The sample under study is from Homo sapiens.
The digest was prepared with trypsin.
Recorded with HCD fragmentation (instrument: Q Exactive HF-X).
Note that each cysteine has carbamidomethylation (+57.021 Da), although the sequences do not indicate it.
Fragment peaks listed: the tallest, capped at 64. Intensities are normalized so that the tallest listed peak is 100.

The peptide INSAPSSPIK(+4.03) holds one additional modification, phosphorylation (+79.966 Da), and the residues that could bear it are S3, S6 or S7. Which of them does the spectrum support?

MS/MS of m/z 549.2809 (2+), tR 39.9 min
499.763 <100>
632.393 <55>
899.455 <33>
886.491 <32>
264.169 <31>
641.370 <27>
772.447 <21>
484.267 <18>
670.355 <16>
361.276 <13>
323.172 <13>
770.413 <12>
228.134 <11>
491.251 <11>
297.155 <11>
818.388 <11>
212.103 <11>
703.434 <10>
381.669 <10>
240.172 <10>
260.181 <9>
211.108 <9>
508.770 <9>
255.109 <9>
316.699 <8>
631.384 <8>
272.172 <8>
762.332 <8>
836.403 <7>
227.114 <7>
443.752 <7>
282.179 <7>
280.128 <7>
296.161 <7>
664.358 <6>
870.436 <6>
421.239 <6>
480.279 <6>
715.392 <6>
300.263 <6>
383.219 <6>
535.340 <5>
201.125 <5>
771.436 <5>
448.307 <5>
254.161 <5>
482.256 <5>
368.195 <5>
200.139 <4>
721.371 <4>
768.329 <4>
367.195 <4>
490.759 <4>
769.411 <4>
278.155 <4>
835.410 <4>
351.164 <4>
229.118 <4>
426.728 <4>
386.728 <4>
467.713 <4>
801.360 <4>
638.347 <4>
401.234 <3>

So it is S3: INS(+79.97)APSSPIK(+4.03). A modification at S3 accounts for y6^2 at 316.699, y6 at 632.393 and y7 at 703.434, whereas one at S6 does not. Compatible with y6^2 at 316.699, y6 at 632.393 and y7 at 703.434: S3. Not compatible: S7.

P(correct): 0.99
Peak identities: 361.28 -> y3 | 448.31 -> y4 | 535.34 -> y5 | 632.39 -> y6 | 316.70 -> y6^2 | 703.43 -> y7 | 870.44 -> y8 | 228.13 -> b2 | 772.45 -> y8-H3PO4 | 386.73 -> y8-H3PO4^2 | 886.49 -> y9-H3PO4 | 443.75 -> y9-H3PO4^2 | 211.11 -> b2-NH3 | 297.16 -> b3-H3PO4 | 368.20 -> b4-H3PO4 | 200.14 -> a2